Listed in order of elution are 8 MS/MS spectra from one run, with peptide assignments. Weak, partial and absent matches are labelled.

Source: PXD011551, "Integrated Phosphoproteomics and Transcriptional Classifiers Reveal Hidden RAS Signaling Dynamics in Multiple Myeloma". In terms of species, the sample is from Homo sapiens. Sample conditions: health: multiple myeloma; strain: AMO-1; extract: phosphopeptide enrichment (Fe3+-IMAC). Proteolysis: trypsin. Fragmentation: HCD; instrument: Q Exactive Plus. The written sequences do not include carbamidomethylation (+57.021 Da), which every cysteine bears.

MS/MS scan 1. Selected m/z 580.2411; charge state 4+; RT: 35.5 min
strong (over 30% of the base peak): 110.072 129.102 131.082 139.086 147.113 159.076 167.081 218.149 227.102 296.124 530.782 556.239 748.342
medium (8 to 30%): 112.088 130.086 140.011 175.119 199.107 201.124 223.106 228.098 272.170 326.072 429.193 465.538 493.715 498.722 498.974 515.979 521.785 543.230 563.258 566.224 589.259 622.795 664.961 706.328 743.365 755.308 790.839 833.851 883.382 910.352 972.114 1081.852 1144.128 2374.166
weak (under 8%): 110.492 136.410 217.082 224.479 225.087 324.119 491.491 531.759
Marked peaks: 147.11 = y1+ +K | 218.15 = y2+ +A | 563.26 = y5+ +ESE | 748.34 = y7+ +GQ | 833.85 = y15++ | 556.24 = y15+++ | 883.38 = y16++ +V | 589.26 = y16+++ | 159.08 = b2+ +SA | 326.07 = b3+ +S[Phospho] | 129.10 = y1-H2O+ | 130.09 = y1-NH3+ | 201.12 = y2-NH3+ | 498.72 = y9-NH3++ | 228.10 = b3-H3PO4+ | 131.08 = a2+ | 199.11 = internal PE-CO | 217.08 = internal SE | 227.10 = internal PE | 110.07 = immonium H
Candidate: SAS[Phospho]PEVSEGHENQHGQESEAK isolated at M+1
Match probability: 0.90
Competing matches: -
Explained intensity: 56%; Species: Homo sapiens

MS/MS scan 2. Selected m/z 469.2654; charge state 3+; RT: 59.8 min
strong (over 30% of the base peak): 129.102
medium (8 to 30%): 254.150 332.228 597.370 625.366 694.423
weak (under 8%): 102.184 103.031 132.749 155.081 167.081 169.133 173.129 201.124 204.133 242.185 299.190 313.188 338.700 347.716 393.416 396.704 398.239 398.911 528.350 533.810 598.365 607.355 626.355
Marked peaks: 204.13 = y2+ +GK | 332.23 = y3+ +K | 528.35 = y5+ +PV | 242.19 = b2+ +LK | 129.10 = y1-H2O+ | 597.37 = y6-H2O+ | 598.37 = y6-NH3+ | 299.19 = y6-H2O++ | 694.42 = y7-H2O+ | 347.72 = y7-H2O++ | 398.24 = y8-H2O++ | 533.81 = y11-H3PO4++
Candidate: LKAT[Phospho]VTPSPVKGK
Match probability: 0.75
Competing matches: -

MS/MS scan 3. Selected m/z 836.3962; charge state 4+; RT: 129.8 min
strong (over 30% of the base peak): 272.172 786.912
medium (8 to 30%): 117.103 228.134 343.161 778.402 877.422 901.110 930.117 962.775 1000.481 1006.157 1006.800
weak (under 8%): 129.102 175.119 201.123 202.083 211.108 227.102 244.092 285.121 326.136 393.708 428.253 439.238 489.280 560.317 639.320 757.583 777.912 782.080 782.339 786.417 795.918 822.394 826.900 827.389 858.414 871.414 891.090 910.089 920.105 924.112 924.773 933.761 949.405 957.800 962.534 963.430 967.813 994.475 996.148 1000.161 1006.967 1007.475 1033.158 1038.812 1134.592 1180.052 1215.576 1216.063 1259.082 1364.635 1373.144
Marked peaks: 175.12 = y1+ +R | 272.17 = y2+ +P | 1006.97 = y19++ | 1364.64 = y27++ | 910.09 = y27+++ | 933.76 = y28+++ +A | 962.78 = y29+++ +S | 1038.81 = y31+++ +DL | 228.13 = b2+ +VQ | 343.16 = b3+ +D | 211.11 = b2-NH3+ | 326.14 = b3-NH3+ | 1007.48 = y19++ M+1
Candidate: VQDLSAGGQGSLTDSGPERRPEGPGAQAPSS[Phospho]PR isolated at M+1
Match probability: 0.75
Competing matches: VQDLSAGGQGSLTDSGPERRPEGPGAQAPS[Phospho]SPR isolated at M+1 (confidence 0.10)
Positional isomers that this scan does not fully resolve.
Species: Homo sapiens

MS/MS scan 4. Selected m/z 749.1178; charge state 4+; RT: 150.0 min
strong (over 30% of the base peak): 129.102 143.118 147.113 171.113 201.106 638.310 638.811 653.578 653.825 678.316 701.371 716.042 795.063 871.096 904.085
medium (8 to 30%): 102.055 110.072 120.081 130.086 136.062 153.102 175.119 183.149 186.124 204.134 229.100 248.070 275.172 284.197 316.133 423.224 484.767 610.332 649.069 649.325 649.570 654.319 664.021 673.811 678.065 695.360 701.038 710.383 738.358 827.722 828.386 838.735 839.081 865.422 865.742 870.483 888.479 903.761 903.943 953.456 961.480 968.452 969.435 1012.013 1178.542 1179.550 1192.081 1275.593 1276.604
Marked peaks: 147.11 = y1+ +K | 204.13 = y2+ +G | 275.17 = y3+ +A | 827.72 = y24+++ | 903.76 = y26+++ +PM | 678.07 = y26++++ | 171.11 = b2+ +AV | 284.20 = b3+ +I | 129.10 = y1-H2O+ | 130.09 = y1-NH3+ | 186.12 = y2-H2O+ | 1012.01 = y21-H3PO4++ | 153.10 = b2-H2O+ | 143.12 = a2+ | 316.13 = internal PMS | 110.07 = immonium H | 678.32 = y26++++ M+1
Candidate: AVIPMSCITN[Deamidated]GSGANRKPS[Phospho]HTSAVSIAGK isolated at M+1
Match probability: 0.55
Competing matches: AVIPMSCITNGSGAN[Deamidated]RKPS[Phospho]HTSAVSIAGK isolated at M+1 (confidence 0.20)

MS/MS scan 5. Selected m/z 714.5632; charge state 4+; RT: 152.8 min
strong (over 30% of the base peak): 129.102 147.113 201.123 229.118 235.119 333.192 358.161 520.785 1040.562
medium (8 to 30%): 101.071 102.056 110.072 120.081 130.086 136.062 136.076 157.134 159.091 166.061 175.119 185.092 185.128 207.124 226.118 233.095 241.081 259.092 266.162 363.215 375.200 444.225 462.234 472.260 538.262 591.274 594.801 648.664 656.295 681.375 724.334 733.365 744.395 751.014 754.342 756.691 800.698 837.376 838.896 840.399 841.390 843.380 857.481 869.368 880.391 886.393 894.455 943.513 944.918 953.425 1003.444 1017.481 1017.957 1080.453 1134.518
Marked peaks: 147.11 = y1+ +K | 333.19 = y2+ +W | 462.23 = y3+ +E | 591.27 = y4+ +E | 754.34 = y5+ +Y | 869.37 = y6+ +D | 229.12 = b2+ +VE | 358.16 = b3+ +E | 838.90 = b14++ | 129.10 = y1-H2O+ | 130.09 = y1-NH3+ | 444.23 = y3-H2O+ | 1080.45 = y8-H3PO4+ | 953.43 = y15-H3PO4++ | 1017.48 = y16-H3PO4++ | 201.12 = a2+ | 207.12 = internal PH-CO | 226.12 = internal PQ | 235.12 = internal PH | 241.08 = internal EE-H2O | 259.09 = internal EE | 266.16 = internal HK | 363.22 = internal PHK | 101.07 = immonium Q | 102.06 = immonium E | 110.07 = immonium H | 136.08 = immonium Y | 159.09 = immonium W
Candidate: VEEMPHKPQKDEDLT[Phospho]QDYEEWK isolated at M+1
Match probability: 0.99
Competing matches: -
Explained intensity: 58%; Species: Homo sapiens

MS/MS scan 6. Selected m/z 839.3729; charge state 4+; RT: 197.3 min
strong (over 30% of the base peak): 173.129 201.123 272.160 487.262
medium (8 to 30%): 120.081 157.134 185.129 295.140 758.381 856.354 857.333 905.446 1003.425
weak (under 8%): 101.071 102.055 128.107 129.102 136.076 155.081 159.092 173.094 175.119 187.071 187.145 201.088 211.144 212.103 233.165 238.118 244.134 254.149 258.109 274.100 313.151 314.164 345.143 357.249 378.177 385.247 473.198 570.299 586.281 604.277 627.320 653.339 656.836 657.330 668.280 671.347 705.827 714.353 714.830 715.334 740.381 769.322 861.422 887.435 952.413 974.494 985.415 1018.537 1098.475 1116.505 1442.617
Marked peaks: 175.12 = y1+ +R | 487.26 = y5+ | 244.13 = y5++ | 668.28 = y6+ +T[Phospho] | 769.32 = y7+ +T | 856.35 = y8+ +S | 1003.43 = y9+ +F | 1116.51 = y10+ +L | 714.83 = y14++ | 201.12 = b2+ +TV | 272.16 = b3+ +A | 385.25 = b4+ +I | 570.30 = y6-H3PO4+ | 671.35 = y7-H3PO4+ | 758.38 = y8-H3PO4+ | 905.45 = y9-H3PO4+ | 985.42 = y9-H2O+ | 1018.54 = y10-H3PO4+ | 705.83 = y14-H2O++ | 254.15 = b3-H2O+ | 173.13 = a2+ | 357.25 = a4+ | 155.08 = internal PG | 157.13 = internal AI-CO | 185.13 = internal AI | 187.07 = internal DA | 211.14 = internal LP | 212.10 = internal PGG | 258.11 = internal DAA | 313.15 = internal PGGT | 345.14 = internal SDAA | 101.07 = immonium Q | 120.08 = immonium F | 136.08 = immonium Y | 715.33 = y14++ M+1
Candidate: TVAISDAAQLPHDYCTT[Phospho]PGGTLFSTT[Phospho]PGGTR isolated at M+2
Match probability: 0.40
Competing matches: TVAIS[Phospho]DAAQLPHDYCTTPGGTLFSTT[Phospho]PGGTR isolated at M+2 (confidence 0.25); TVAISDAAQLPHDYCT[Phospho]TPGGTLFSTT[Phospho]PGGTR isolated at M+2 (confidence 0.10); TVAISDAAQLPHDY[Phospho]CTTPGGTLFSTT[Phospho]PGGTR isolated at M+2 (confidence 0.10)
Positional isomers that this scan does not fully resolve.
Species: Homo sapiens

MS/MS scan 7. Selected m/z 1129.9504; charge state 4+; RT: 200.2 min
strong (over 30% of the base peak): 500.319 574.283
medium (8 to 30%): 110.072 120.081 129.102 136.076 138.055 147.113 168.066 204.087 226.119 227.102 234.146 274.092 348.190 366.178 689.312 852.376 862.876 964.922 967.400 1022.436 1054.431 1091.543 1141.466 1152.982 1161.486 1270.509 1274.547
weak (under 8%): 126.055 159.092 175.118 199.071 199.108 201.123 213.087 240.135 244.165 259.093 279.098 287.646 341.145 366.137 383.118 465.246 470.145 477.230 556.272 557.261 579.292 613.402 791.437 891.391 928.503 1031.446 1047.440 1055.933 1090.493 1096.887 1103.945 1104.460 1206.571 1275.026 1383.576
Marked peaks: 147.11 = y1+ +K | 234.15 = y2+ +S | 348.19 = y3+ +N | 477.23 = y4+ +E | 574.28 = y5+ +P | 287.65 = y5++ | 689.31 = y6+ +D | 852.38 = y7+ +Y | 967.40 = y8+ +D | 1054.43 = y9+ +S | 1141.47 = y10+ +S | 1270.51 = y11+ +E | 1383.58 = y12+ +L | 366.18 = b3+ +LDH | 465.25 = b4+ +V | 579.29 = b5+ +N | 791.44 = b7+ +IV | 928.50 = b8+ +H | 862.88 = b14++ | 891.39 = b15++ +G | 964.92 = b16++ +F | 1022.44 = b17++ +D | 129.10 = y1-H2O+ | 556.27 = y5-H2O+ | 557.26 = y5-NH3+ | 201.12 = a2+ | 199.11 = internal PE-CO | 213.09 = internal DP | 227.10 = internal PE | 279.10 = internal YN[Deamidated] | 341.15 = internal PEN | 110.07 = immonium H | 120.08 = immonium F | 136.08 = immonium Y | 159.09 = immonium W
Candidate: LDHVNIVHYN[Deamidated]GCWDGFDY[Phospho]DPETSDDSLESSDYDPENSK isolated at M+1
Match probability: 0.90
Competing matches: -
Explained intensity: 66%; Species: Homo sapiens

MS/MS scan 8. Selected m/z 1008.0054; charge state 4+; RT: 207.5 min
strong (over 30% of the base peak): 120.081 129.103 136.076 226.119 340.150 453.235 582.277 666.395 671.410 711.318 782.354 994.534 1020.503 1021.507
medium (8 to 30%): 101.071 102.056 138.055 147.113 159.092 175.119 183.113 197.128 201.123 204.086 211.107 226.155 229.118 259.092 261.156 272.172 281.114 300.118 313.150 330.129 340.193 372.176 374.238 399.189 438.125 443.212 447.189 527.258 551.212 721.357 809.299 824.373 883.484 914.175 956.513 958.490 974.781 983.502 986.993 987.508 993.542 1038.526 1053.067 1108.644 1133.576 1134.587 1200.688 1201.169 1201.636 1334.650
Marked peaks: 147.11 = y1+ +K | 261.16 = y2+ +N | 374.24 = y3+ +I | 671.41 = y6+ +PTV | 883.48 = y8+ +PD | 1108.64 = y10+ +PK | 1053.07 = y19++ | 1200.69 = y22++ +PVV | 129.10 = y1-H2O+ | 313.15 = b3-NH3+ | 527.26 = b5-H3PO4+ | 101.07 = immonium Q | 102.06 = immonium E | 159.09 = immonium W
Candidate: NSKS[Phospho]QPTS[Phospho]PTTPNKPVVPLEWALGVMPKPDPTVINK isolated at M+1
Match probability: 0.35
Competing matches: NSKSQPTS[Phospho]PTT[Phospho]PNKPVVPLEWALGVMPKPDPTVINK isolated at M+1 (confidence 0.15); NSKS[Phospho]QPTSPTT[Phospho]PNKPVVPLEWALGVMPKPDPTVINK isolated at M+1 (confidence 0.10); NS[Phospho]KSQPTS[Phospho]PTTPNKPVVPLEWALGVMPKPDPTVINK isolated at M+1 (confidence 0.05)
Positional isomers that this scan does not fully resolve.